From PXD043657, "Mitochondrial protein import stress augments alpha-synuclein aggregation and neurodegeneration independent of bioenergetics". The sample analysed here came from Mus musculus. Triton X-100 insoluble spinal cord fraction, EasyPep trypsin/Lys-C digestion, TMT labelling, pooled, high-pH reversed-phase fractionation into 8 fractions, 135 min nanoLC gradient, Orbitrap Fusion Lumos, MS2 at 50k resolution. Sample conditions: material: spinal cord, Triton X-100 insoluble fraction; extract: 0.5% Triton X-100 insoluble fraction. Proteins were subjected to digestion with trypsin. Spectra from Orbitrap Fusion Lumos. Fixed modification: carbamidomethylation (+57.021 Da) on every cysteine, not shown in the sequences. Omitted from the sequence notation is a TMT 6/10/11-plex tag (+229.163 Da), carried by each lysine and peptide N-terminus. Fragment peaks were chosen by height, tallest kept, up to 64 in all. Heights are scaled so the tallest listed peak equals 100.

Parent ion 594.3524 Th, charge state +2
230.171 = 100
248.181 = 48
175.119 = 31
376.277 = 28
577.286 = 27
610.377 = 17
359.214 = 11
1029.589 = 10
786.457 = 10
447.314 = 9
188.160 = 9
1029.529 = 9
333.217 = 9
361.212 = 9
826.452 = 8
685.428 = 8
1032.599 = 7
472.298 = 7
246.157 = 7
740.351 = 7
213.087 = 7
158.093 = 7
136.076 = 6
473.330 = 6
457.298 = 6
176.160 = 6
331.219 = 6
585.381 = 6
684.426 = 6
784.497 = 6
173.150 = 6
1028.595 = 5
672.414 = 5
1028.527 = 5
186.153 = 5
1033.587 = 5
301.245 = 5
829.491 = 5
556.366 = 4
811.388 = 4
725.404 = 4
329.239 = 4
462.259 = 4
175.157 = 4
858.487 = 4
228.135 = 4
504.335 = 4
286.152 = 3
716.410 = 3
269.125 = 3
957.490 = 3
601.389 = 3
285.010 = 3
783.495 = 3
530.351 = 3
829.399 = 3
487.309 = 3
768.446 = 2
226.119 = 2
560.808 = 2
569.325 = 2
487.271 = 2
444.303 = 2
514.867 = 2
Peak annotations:
y1-NH3: 158.09
y1: 175.12
whole tag: 230.17
y2-NH3: 286.15
a1: 331.22
b1: 359.21
a2: 444.30
b2: 472.30
b3: 585.38
b4: 672.41
y6: 716.41
b5-H2O: 768.45
b5: 786.46
y7: 829.49
Interpretation: EILSNVQR (near certain, 99%)
Mods: only the fixed ones
Mass error: +2.5 ppm
Bonds covered: 6 of 7
From protein: Centriolar satellite-associated tubulin polyglutamylase complex regulator 1 (Cstpp1, Q8BHR8)
Residues: 225-232
Order taken from the database: V6-Q7